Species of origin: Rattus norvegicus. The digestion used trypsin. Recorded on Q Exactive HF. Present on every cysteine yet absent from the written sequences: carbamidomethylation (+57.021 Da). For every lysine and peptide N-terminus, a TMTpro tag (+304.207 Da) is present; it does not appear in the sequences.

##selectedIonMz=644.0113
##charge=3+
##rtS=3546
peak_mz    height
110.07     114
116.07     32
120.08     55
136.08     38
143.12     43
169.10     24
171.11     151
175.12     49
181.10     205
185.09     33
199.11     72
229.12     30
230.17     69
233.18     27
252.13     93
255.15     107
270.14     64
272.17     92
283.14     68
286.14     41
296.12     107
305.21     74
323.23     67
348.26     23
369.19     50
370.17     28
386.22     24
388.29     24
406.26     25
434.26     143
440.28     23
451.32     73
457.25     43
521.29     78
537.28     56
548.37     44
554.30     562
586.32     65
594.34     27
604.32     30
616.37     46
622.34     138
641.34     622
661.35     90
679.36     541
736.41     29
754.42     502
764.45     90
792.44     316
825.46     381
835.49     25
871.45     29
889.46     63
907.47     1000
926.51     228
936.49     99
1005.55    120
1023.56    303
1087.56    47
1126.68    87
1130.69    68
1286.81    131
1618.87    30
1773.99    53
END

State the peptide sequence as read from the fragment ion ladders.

With m/z 644.0113 and charge 3+, the precursor has a neutral mass of 1929.012 Da.

y ladder as read from the C-terminus, with water plus a proton (19.018) as the base:
y1 175.12: +156.10 = R
y2 272.17: +97.05 = P
y3 386.22: +114.05 = N
y4 457.25: +71.03 = A
y5 554.30: +97.05 = P
y6 641.34: +87.04 = S
y7 754.42: +113.08 = L/I
y8 825.46: +71.04 = A
y9 926.51: +101.05 = T
y10 1023.56: +97.05 = P
Intact peptide (MH+) less the final y ion: 906.46 = an unread stretch

Reading the b ions from the N-terminus, with a proton (1.007) as the start:
b1 434.26: +433.25 = E with the terminal +304.21
b2 521.29: +87.03 = S
b3 622.34: +101.05 = T
b4 679.36: +57.02 = G
b5 792.44: +113.08 = L/I
b6 907.47: +115.03 = D

Matched to ESTGLDPTALSPANPR, 1929.013 Da calc. These steps cannot tell L from I.

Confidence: 99%
Matched peaks:
| m/z | ion |
|---|---|
| 143.12 | int(GL-CO) |
| 169.10 | int(PA) |
| 171.11 | int(GL) |
| 175.12 | y1 |
| 181.10 | int(PT-H2O) |
| 185.09 | int(SP) |
| 199.11 | int(PT) |
| 229.12 | int(LD) |
| 252.13 | int(PTA-H2O) |
| 255.15 | y2-NH3 |
| 270.14 | int(PTA) |
| 272.17 | y2 |
| 283.14 | int(PAN) |
| 286.14 | int(GLD) |
| 305.21 | intact tag |
| 369.19 | y3-NH3 |
| 370.17 | int(SPAN) |
| 386.22 | y3 |
| 406.26 | a1 |
| 434.26 | b1 |
| 457.25 | y4 |
| 521.29 | b2 |
| 537.28 | y5-NH3 |
| 554.30 | y5 |
| 594.34 | a3 |
| 604.32 | b3-H2O |
| 622.34 | b3 |
| 641.34 | y6 |
| 661.35 | b4-H2O |
| 679.36 | b4 |
| 736.41 | y7-H2O |
| 754.42 | y7 |
| 764.45 | a5 |
| 792.44 | b5 |
| 825.46 | y8 |
| 889.46 | b6-H2O |
| 907.47 | b6 |
| 926.51 | y9 |
| 1005.55 | y10-H2O |
| 1023.56 | y10 |
| 1087.56 | b8-H2O |